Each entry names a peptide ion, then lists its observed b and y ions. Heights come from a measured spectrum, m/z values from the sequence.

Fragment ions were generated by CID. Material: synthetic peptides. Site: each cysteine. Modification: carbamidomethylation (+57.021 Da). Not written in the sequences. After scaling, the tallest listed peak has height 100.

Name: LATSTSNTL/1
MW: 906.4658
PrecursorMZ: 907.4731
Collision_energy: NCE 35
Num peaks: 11
286.176 3 b3+
373.208 5 b4+
434.225 5 y4+
474.256 13 b5+
535.272 12 y5+
561.288 14 b6+
622.304 22 y6+
675.331 37 b7+
723.352 73 y7+
776.378 100 b8+
794.389 4 y8+

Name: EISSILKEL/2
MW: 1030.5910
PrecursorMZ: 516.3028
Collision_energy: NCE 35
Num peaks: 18
243.134 22 b2+
261.145 18 y2+
330.166 2 b3+
351.723 2 y6++
386.234 7 b7++
389.239 35 y3+
395.239 8 y7++
417.198 4 b4+
450.755 100 b8++
451.781 29 y8++
502.324 71 y4+
530.282 5 b5+
615.408 11 y5+
643.366 9 b6+
702.440 9 y6+
771.461 37 b7+
789.472 24 y7+
900.504 34 b8+

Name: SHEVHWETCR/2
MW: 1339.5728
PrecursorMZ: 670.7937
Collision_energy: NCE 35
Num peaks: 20
225.098 28 b2+
335.150 2 y2+
354.141 45 b3+
436.197 19 y3+
444.693 4 y6++
453.209 28 b4+
494.227 2 y7++
558.748 11 y8++
565.240 23 y4+
583.738 1 b9++
590.268 25 b5+
627.278 13 y9++
751.319 58 y5+
776.347 14 b6+
888.378 100 y6+
905.390 16 b7+
987.447 54 y7+
1006.438 2 b8+
1116.489 48 y8+
1166.468 2 b9+

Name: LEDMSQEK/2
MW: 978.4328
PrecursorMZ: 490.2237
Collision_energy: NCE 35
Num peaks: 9
243.134 26 b2+
276.155 2 y2+
358.161 8 b3+
404.214 1 y3+
622.286 9 y5+
704.292 1 b6+
737.313 100 y6+
833.335 2 b7+
866.356 10 y7+

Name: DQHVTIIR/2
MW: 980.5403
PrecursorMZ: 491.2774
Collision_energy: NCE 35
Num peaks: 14
175.119 5 y1+
244.093 7 b2+
288.203 7 y2+
369.735 100 y6++
381.152 22 b3+
401.287 7 y3+
433.764 30 y7++
480.220 22 b4+
502.335 57 y4+
581.268 3 b5+
601.403 45 y5+
694.352 3 b6+
738.462 39 y6+
807.436 6 b7+

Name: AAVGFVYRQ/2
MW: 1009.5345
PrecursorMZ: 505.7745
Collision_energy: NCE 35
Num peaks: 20
147.076 4 y1+
242.150 9 b3+
283.158 2 y4++
299.171 11 b4+
303.178 14 y2+
356.692 5 y5++
385.203 3 y6++
432.740 15 b8++
434.737 100 y7++
446.240 38 b5+
466.241 63 y3+
470.256 23 y8++
545.308 44 b6+
565.309 55 y4+
708.372 16 b7+
712.378 37 y5+
769.399 67 y6+
864.473 41 b8+
868.468 11 y7+
939.505 1 y8+

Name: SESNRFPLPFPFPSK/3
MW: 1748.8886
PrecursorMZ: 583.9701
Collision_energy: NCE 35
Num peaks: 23
217.082 9 b2+
288.163 2 y5++
331.198 2 y3+
361.697 2 y6++
409.693 5 b7++
410.224 100 y7++
466.235 65 b8++
466.766 40 y8++
514.762 4 b9++
515.292 9 y9++
574.258 4 b5+
575.319 28 y5+
710.356 2 b12++
721.326 5 b6+
722.387 6 y6+
723.898 4 y12++
767.414 37 y13++
802.399 1 b14++
818.379 1 b7+
819.440 81 y7+
931.463 38 b8+
932.524 23 y8+
1029.577 2 y9+

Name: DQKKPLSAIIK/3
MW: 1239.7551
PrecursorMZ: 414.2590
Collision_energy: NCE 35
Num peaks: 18
130.602 11 y2++
147.113 8 y1+
244.093 8 b2+
260.197 5 y2+
355.713 19 b6++
371.247 62 y7++
372.188 5 b3+
373.281 8 y3+
399.229 35 b7++
434.748 8 b8++
444.318 14 y4+
491.290 32 b9++
499.342 100 y9++
500.283 41 b4+
531.350 27 y5+
547.832 30 b10++
644.434 5 y6+
741.487 14 y7+

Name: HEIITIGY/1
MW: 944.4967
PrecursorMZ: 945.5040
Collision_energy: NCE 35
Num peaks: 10
267.109 1 b2+
352.187 2 y3+
380.193 12 b3+
453.234 2 y4+
493.277 27 b4+
566.318 4 y5+
594.325 37 b5+
679.403 16 y6+
707.409 100 b6+
764.430 84 b7+